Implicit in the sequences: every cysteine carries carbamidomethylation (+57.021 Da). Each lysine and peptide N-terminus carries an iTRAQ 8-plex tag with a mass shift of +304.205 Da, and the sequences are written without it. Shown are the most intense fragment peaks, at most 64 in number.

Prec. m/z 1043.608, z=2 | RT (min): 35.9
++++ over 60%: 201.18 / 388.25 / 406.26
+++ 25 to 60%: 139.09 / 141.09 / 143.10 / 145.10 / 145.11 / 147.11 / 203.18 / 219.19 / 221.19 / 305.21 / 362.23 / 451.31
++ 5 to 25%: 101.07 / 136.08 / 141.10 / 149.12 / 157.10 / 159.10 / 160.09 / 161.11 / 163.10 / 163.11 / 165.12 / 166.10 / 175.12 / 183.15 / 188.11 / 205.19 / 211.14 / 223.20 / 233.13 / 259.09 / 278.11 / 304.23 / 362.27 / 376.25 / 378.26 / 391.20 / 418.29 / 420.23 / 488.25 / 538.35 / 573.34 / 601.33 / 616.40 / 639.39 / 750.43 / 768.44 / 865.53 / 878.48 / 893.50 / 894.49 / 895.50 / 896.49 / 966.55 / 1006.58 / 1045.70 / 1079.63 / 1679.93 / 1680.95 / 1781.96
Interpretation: TPLYDLIAQQTSK (fairly high, 90%)
Chemical formula: C80[13C]14H156N22[15N]2O28 | Calculated monoisotopic mass: 2085.1931 Da | Share of listed intensity explained: 23% | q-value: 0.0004 | Protein match: Aminomethyltransferase (gcvT, B0JJ08) | Position in protein: 13-25 | Organism: Microcystis aeruginosa | Precursor neutral mass: 2085.201 Da
Explained peaks: 451.31 [y(1)] | 538.35 [y(2)] | 639.39 [y(3)] | 895.50 [y(5)] | 966.55 [y(6)] | 1079.63 [y(7)] | 1680.95 [y(12)] | 406.26 [b(1)] | 616.40 [b(3)] | 894.49 [b(5)] | 750.43 [y(4)-NH3] | 878.48 [y(5)-NH3] | 378.26 [a(1)] | 101.07 [Imm-Q] | 136.08 [Imm-Y] | 305.21 [tag ion]

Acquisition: The specimen is from Microcystis aeruginosa. Recorded for this sample: strain: FACHB-905; material: cells; medium: BG-11 with varied phosphorus; time: 7 days; mixed conditions: phosphorus 5.4 mg/L (2 replicates), 0.054 mg/L (3 replicates), 0 mg/L (3 replicates); fraction: SCX fraction 5. Proteolytic enzyme: trypsin. Recorded with HCD fragmentation (instrument: Q Exactive HF).